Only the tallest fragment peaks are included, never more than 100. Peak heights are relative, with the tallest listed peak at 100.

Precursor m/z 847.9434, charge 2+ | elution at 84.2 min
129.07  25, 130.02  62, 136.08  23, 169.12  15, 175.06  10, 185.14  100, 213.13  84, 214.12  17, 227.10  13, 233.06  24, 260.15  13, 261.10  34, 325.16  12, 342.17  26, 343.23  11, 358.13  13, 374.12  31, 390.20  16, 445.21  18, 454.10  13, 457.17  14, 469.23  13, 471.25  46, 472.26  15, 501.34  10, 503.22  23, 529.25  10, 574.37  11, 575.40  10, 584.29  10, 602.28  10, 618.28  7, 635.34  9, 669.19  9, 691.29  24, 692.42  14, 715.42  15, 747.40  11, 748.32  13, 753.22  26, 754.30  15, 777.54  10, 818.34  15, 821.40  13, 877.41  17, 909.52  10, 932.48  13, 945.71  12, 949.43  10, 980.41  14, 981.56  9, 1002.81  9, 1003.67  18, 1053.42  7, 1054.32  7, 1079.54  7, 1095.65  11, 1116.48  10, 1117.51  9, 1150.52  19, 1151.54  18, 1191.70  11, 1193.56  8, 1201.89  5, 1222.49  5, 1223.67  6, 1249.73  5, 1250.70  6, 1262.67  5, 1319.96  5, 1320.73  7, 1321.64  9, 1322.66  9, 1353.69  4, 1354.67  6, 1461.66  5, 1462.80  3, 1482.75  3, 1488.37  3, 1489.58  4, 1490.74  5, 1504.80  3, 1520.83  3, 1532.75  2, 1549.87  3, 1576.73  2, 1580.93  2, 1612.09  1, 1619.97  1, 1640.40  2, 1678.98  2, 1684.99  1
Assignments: [(260.15, "y2"), (374.12, "y3"), (471.25, "y4"), (691.29, "y6"), (909.52, "y7"), (980.41, "y8"), (1353.69, "y11"), (1482.75, "y12"), (213.13, "b2"), (342.17, "b3"), (602.28, "b5"), (715.42, "b6"), (1321.64, "b11"), (129.07, "y1-H2O"), (130.02, "y1-NH3"), (325.16, "b3-NH3"), (584.29, "b5-H2O"), (185.14, "a2"), (574.37, "a5"), (1520.83, "a13"), (136.08, "immonium Y"), (472.26, "y4 iso1"), (692.42, "y6 iso1"), (981.56, "y8 iso1"), (1322.66, "b11 iso1")]
Peptide call: LVEPYIAW[Dioxidation]GYPNLK [0.70]
Observed mass: 1693.872 Da

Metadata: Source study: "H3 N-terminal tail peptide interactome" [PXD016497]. The sample derives from Xenopus laevis. The sample: material: egg extract; extract: biotinylated H3.3 N-terminal tail peptide pull-down, streptavidin beads. Digestion of the proteins employed trypsin. Run on Orbitrap Fusion, fragmented with HCD. MS2 resolution: low (0.5 m/z tolerance).